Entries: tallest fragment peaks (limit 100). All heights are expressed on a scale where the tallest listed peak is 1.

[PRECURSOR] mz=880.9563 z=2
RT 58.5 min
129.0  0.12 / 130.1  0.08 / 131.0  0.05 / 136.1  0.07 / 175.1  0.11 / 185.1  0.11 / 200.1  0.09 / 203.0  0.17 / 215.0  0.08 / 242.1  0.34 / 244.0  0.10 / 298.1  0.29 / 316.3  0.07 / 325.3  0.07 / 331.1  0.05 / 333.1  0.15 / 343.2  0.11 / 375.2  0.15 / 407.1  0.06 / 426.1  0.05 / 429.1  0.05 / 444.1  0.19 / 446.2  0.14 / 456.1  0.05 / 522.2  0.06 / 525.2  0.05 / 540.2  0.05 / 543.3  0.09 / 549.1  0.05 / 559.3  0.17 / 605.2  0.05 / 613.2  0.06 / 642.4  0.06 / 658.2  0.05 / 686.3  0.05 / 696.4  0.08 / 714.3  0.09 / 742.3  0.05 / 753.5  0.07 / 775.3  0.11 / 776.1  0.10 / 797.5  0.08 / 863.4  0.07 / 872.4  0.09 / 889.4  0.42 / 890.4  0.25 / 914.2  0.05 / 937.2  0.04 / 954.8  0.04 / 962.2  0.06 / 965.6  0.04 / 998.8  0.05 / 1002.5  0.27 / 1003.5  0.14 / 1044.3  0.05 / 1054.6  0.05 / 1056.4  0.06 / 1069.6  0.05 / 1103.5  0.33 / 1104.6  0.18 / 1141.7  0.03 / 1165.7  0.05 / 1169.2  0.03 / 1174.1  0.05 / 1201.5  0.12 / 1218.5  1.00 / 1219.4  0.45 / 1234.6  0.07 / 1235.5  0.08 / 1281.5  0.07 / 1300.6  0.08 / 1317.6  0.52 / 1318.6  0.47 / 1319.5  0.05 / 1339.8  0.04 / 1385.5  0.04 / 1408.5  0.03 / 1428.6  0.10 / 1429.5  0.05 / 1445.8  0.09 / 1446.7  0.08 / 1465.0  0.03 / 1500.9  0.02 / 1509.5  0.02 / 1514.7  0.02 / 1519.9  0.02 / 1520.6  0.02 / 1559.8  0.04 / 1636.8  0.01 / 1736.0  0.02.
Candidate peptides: {"TTLQVDTLNSELAAER": "99%"}
Mass error: +1.6 ppm; Matched intensity: 65%; Neutral mass: 1759.898 Da; Stretches of unproven order: S10-E11, A14-E15
Peak identities: 175.1 (y1), 375.2 (y3), 446.2 (y4), 559.3 (y5), 775.3 (y7), 889.4 (y8), 1002.5 (y9), 1103.5 (y10), 1218.5 (y11), 1317.6 (y12), 1445.8 (y13), 203.0 (b2), 444.1 (b4), 543.3 (b5), 658.2 (b6), 429.1 (y4-NH3), 1201.5 (y11-NH3), 1300.6 (y12-NH3), 1428.6 (y13-NH3), 714.3 (y13-H2O^2+), 185.1 (b2-H2O), 298.1 (b3-H2O), 426.1 (b4-H2O), 525.2 (b5-H2O), 742.3 (b7-NH3), 1056.4 (b10-NH3), 890.4 (y8 13C), 1003.5 (y9 13C), 1104.6 (y10 13C), 1219.4 (y11 13C), 1318.6 (y12 13C), 1429.5 (y13-NH3 13C), 1446.7 (y13 13C)

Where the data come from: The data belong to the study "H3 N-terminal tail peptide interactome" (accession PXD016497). The sample material stems from Xenopus laevis. Recorded for this sample: material: egg extract; extract: biotinylated H3.3 N-terminal tail peptide pull-down, streptavidin beads. Digestion: trypsin. Fragmentation by HCD; spectra measured on Orbitrap Fusion. Expect fragment mass errors of up to 0.5 m/z.